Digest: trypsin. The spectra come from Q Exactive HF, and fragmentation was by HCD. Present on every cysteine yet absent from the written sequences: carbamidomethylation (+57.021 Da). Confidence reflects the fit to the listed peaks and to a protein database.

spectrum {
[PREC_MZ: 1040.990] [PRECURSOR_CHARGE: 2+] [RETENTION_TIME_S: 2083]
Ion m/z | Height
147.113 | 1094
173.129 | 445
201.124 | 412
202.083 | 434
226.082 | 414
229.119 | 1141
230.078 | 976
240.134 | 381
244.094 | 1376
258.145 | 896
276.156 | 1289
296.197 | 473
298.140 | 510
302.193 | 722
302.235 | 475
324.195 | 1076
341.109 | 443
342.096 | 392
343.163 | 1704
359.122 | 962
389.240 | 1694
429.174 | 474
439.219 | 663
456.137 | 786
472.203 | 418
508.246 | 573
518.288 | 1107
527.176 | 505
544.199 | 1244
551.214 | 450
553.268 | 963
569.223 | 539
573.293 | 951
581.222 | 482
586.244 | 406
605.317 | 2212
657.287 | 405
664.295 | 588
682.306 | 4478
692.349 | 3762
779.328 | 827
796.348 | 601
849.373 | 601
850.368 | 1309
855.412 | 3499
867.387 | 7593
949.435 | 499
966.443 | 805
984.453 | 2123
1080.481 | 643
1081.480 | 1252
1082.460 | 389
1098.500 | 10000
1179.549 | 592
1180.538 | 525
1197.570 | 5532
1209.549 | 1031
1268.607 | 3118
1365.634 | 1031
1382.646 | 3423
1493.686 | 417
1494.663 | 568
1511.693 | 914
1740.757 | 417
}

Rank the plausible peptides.
QVIDNENAVNEYSSELEK
ID confidence: almost certain

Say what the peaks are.
  1098.500 y9
  867.387 b8-NH3
  1197.570 y10
  682.306 b6-NH3
  692.349 y6
  855.412 y7
  1382.646 y12
  1268.607 y11
  605.317 y5
  984.453 y8
  343.163 int. IDN
  389.240 y3
  244.094 int. NE
  276.156 y2
  1081.480 y9-NH3
  229.119 int. ID
  518.288 y4
  147.113 y1
  324.195 b3-NH3
  1209.549 b11-NH3
  1365.634 y12-NH3
  230.078 int. DN
  553.268 b5-NH3
  359.122 int. DNE
  1511.693 y13
  258.145 y2-H2O
  439.219 b4-NH3
  796.348 b7-NH3
  1179.549 y10-H2O
  1494.663 y13-NH3
  1180.538 y10-NH3
  429.174 int. NENA
  341.109 int. DNE-H2O
  202.083 int. DN-CO
  472.203 int. IDNE
  1493.686 y13-H2O
  1740.757 y15
  226.082 int. NE-H2O
  201.124 int. ID-CO

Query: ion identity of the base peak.
m/z 1098.500 represents y9, namely the last 9 residues (NEYSSELEK), charge 1+.